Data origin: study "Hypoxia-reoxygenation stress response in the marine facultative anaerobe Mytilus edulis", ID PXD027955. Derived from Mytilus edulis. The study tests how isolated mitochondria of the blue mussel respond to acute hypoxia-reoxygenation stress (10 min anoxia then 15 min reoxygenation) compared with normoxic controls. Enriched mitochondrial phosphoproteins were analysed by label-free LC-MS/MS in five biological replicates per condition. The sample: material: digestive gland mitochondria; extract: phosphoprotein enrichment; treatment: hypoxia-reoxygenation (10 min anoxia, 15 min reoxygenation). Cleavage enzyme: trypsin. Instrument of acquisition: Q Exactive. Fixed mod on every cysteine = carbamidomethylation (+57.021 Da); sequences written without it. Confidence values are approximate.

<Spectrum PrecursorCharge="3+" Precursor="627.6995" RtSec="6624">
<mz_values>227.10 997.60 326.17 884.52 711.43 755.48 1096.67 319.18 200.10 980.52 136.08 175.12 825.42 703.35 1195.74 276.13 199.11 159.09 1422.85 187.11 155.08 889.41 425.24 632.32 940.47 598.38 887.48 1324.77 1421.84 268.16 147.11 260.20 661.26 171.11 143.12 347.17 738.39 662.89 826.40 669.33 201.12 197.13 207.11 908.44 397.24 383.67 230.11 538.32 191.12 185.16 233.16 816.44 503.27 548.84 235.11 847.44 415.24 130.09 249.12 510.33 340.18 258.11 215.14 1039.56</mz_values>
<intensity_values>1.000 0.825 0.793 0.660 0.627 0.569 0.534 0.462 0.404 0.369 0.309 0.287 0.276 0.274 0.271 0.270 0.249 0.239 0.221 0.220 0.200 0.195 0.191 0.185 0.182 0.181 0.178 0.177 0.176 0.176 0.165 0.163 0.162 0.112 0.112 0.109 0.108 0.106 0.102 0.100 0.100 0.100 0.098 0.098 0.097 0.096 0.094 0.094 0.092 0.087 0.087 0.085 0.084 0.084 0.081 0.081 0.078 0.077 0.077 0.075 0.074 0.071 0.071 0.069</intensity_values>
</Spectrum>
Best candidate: AGAFIPEVVLEKPELIR
Chance of being right: 99%
Lower-ranked matches: nothing close
Modified residues: none; Molecular formula: C88H145N21O24; Precursor error: -0.2 ppm; Explained intensity: 51%; Backbone bonds with an ion: 10 of 16; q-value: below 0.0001; Observed mass: 1880.077 Da
Fragment matches: y1 at 175.12; b3 at 200.10; internal-GAF at 276.13; a4 at 319.18; internal-PEV at 326.17; internal-IPE at 340.18; b4 at 347.17; internal-PEVV at 425.24; internal-PEVVL at 538.32; y9²⁺ at 548.84; y10²⁺ at 598.38; y11²⁺ at 662.89; y12²⁺ at 711.43; y6 at 755.48; y7 at 884.52; y8 at 997.60; y9 at 1096.67; y10 at 1195.74; y11 at 1324.77; y12 at 1421.84; y12 M+1 at 1422.85